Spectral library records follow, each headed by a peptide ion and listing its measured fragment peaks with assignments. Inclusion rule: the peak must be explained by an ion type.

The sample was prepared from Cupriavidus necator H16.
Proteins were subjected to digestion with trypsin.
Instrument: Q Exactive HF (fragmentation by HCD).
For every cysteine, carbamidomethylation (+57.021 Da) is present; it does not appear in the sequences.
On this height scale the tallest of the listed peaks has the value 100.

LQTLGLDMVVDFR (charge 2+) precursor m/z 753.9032
<peak mz="120.081" i="15"/> = Imm-F
<peak mz="175.119" i="16"/> = y1
<peak mz="187.144" i="16"/> = int(TL-CO)
<peak mz="197.129" i="6"/> = int(TL-H2O)
<peak mz="212.103" i="6"/> = int(QT-H2O)
<peak mz="215.139" i="10"/> = int(TL)
<peak mz="225.123" i="23"/> = b2-NH3
<peak mz="230.114" i="7"/> = int(QT)
<peak mz="242.150" i="79"/> = b2
<peak mz="254.150" i="4"/> = int(TLG-H2O)
<peak mz="272.161" i="8"/> = int(TLG)
<peak mz="322.188" i="93"/> = y2
<peak mz="325.187" i="34"/> = b3-H2O
<peak mz="326.171" i="8"/> = b3-NH3
<peak mz="343.198" i="39"/> = b3
<peak mz="437.215" i="11"/> = y3
<peak mz="438.272" i="7"/> = b4-H2O
<peak mz="536.283" i="14"/> = y4
<peak mz="635.352" i="13"/> = y5
<peak mz="688.357" i="4"/> = y12-H2O^2
<peak mz="748.385" i="8"/> = y6-H2O
<peak mz="766.392" i="29"/> = y6
<peak mz="881.419" i="43"/> = y7
<peak mz="994.504" i="22"/> = y8
<peak mz="1051.525" i="100"/> = y9
<peak mz="1164.609" i="36"/> = y10
<peak mz="1265.657" i="85"/> = y11
Confidence: 0.99

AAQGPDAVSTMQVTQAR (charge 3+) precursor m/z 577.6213
<peak mz="143.082" i="20"/> = b2
<peak mz="175.119" i="38"/> = y1
<peak mz="246.156" i="48"/> = y2
<peak mz="284.124" i="15"/> = int(PDA)
<peak mz="354.179" i="15"/> = int(AQGP)
<peak mz="374.215" i="17"/> = y3
<peak mz="475.262" i="82"/> = y4
<peak mz="571.621" i="13"/> = prec-H2O^3
<peak mz="574.331" i="77"/> = y5
<peak mz="611.278" i="18"/> = b7
<peak mz="685.366" i="23"/> = y6-NH3
<peak mz="702.390" i="100"/> = y6
<peak mz="710.349" i="15"/> = b8
<peak mz="833.427" i="31"/> = y7
<peak mz="934.476" i="13"/> = y8
<peak mz="1021.509" i="19"/> = y9
Confidence: 0.99

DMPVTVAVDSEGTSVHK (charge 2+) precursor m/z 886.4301
<peak mz="147.113" i="4"/> = y1
<peak mz="169.134" i="35"/> = int(PV-CO)
<peak mz="173.129" i="3"/> = int(VT-CO)
<peak mz="197.129" i="30"/> = int(PV)
<peak mz="201.124" i="5"/> = int(VT)
<peak mz="219.080" i="16"/> = a2
<peak mz="247.075" i="16"/> = b2
<peak mz="266.161" i="6"/> = y2-H2O
<peak mz="272.160" i="4"/> = int(TVA)
<peak mz="280.166" i="33"/> = int(PVT-H2O)
<peak mz="284.172" i="20"/> = y2
<peak mz="298.176" i="35"/> = int(PVT)
<peak mz="344.127" i="26"/> = b3
<peak mz="371.229" i="3"/> = int(VTVA)
<peak mz="383.240" i="4"/> = y3
<peak mz="397.244" i="10"/> = int(PVTV)
<peak mz="415.201" i="4"/> = a4
<peak mz="443.195" i="10"/> = b4
<peak mz="468.281" i="14"/> = int(PVTVA)
<peak mz="470.271" i="8"/> = y4
<peak mz="526.233" i="19"/> = b5-H2O
<peak mz="544.243" i="12"/> = b5
<peak mz="565.283" i="3"/> = y11^2
<peak mz="567.352" i="5"/> = int(PVTVAV)
<peak mz="625.301" i="21"/> = b6-H2O
<peak mz="628.341" i="15"/> = y6
<peak mz="643.313" i="4"/> = b6
<peak mz="665.334" i="9"/> = y13^2
<peak mz="696.338" i="4"/> = b7-H2O
<peak mz="714.349" i="7"/> = b7
<peak mz="754.392" i="10"/> = y15-H2O^2
<peak mz="757.387" i="5"/> = y7
<peak mz="763.396" i="47"/> = y15^2
<peak mz="844.415" i="26"/> = y8
<peak mz="941.434" i="4"/> = y9-H2O
<peak mz="959.443" i="50"/> = y9
<peak mz="1040.500" i="4"/> = y10-H2O
<peak mz="1058.511" i="50"/> = y10
<peak mz="1111.540" i="8"/> = y11-H2O
<peak mz="1129.548" i="100"/> = y11
<peak mz="1228.617" i="39"/> = y12
<peak mz="1311.655" i="5"/> = y13-H2O
<peak mz="1329.665" i="53"/> = y13
<peak mz="1428.733" i="10"/> = y14
<peak mz="1525.785" i="10"/> = y15
Confidence: 0.99

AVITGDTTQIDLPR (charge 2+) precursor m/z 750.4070
<peak mz="143.118" i="42"/> = a2
<peak mz="159.077" i="3"/> = int(TG)
<peak mz="171.113" i="69"/> = b2
<peak mz="175.119" i="10"/> = y1
<peak mz="185.165" i="7"/> = int(VI-CO)
<peak mz="187.144" i="15"/> = int(IT-CO)
<peak mz="197.129" i="5"/> = int(IT-H2O)
<peak mz="213.160" i="5"/> = int(VI)
<peak mz="215.139" i="33"/> = int(IT)
<peak mz="230.113" i="3"/> = int(TQ)
<peak mz="255.146" i="3"/> = y2-NH3
<peak mz="272.172" i="42"/> = y2
<peak mz="274.103" i="9"/> = int(TGD)
<peak mz="284.197" i="26"/> = b3
<peak mz="367.234" i="4"/> = b4-H2O
<peak mz="375.151" i="6"/> = int(TGDT)
<peak mz="385.257" i="34"/> = y3
<peak mz="387.187" i="8"/> = int(ITGD)
<peak mz="500.283" i="27"/> = y4
<peak mz="599.806" i="6"/> = y11-H2O^2
<peak mz="608.812" i="6"/> = y11^2
<peak mz="613.367" i="23"/> = y5
<peak mz="656.349" i="5"/> = y12-H2O^2
<peak mz="665.353" i="5"/> = y12^2
<peak mz="741.429" i="20"/> = y6
<peak mz="842.474" i="29"/> = y7
<peak mz="943.521" i="35"/> = y8
<peak mz="1058.548" i="24"/> = y9
<peak mz="1198.607" i="6"/> = y11-H2O
<peak mz="1216.618" i="100"/> = y11
<peak mz="1311.688" i="3"/> = y12-H2O
<peak mz="1329.702" i="22"/> = y12
Confidence: 0.99